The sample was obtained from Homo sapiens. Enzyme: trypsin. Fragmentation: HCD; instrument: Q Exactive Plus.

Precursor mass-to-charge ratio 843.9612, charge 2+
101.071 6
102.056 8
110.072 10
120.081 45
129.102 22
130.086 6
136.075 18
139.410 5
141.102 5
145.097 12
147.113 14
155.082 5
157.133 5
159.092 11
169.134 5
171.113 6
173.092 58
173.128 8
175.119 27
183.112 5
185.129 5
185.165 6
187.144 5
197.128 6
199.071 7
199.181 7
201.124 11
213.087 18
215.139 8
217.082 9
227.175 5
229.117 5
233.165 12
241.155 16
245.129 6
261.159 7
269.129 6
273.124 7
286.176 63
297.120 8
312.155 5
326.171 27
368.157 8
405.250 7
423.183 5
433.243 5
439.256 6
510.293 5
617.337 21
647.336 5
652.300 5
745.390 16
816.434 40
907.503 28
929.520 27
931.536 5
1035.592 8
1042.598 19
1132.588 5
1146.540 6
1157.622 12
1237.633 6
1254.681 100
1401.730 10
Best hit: TALFPDLLAQGNASLR [almost certain, 99%]
Intensity explained: 68%
Bonds covered: 10 of 15
Organism: Homo sapiens
Order taken from the database: T1-A2, G11-L15
Ions assigned: {"y1": 175.12, "y6": 617.34, "y7": 745.39, "y8": 816.43, "y9": 929.52, "y10": 1042.60, "y11": 1157.62, "y12": 1254.68, "b2": 173.09, "b3": 286.18, "b4": 433.24, "b2-18": 155.08, "a2": 145.10, "a4": 405.25, "AL-28 internal": 157.13, "SL-28 internal": 173.13, "SL-18 internal": 183.11, "AL internal": 185.13, "LL-28 internal": 199.18, "SL internal": 201.12, "PD internal": 213.09, "LL internal": 227.18, "DL internal": 229.12, "LF-28 internal": 233.17, "FP internal": 245.13, "LF internal": 261.16, "PDL internal": 326.17, "PDLL internal": 439.26, "PDLLA internal": 510.29, "Q immonium": 101.07, "F immonium": 120.08}